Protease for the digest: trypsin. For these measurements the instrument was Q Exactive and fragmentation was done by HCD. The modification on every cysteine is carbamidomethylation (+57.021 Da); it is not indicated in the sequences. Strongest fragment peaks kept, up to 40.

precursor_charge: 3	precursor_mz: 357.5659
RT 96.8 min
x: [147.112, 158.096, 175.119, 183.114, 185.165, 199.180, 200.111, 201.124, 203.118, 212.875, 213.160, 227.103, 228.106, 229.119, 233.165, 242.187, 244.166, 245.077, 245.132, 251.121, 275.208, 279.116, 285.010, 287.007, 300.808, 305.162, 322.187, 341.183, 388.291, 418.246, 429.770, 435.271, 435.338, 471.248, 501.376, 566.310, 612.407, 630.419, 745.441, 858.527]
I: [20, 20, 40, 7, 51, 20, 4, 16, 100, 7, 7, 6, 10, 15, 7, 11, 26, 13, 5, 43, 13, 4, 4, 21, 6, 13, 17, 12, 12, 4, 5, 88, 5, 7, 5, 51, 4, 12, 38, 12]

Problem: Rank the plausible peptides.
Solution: VILDELLKK (high)

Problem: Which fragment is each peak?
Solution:
* 147.11 = y1
* 275.21 = y2
* 388.29 = y3
* 501.38 = y4
* 630.42 = y5
* 745.44 = y6
* 858.53 = y7
* 429.77 = y7^2
* 213.16 = b2
* 612.41 = y5-H2O
* 185.17 = a2
* 471.25 = int(ILDE)

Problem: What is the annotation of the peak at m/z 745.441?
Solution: Identity of m/z 745.441: y6 - the last 6 residues (DELLKK), charge 1+.

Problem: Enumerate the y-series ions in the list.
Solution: y1, y2, y3, y4, y5, y6 and y7.

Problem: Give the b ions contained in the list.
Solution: b2.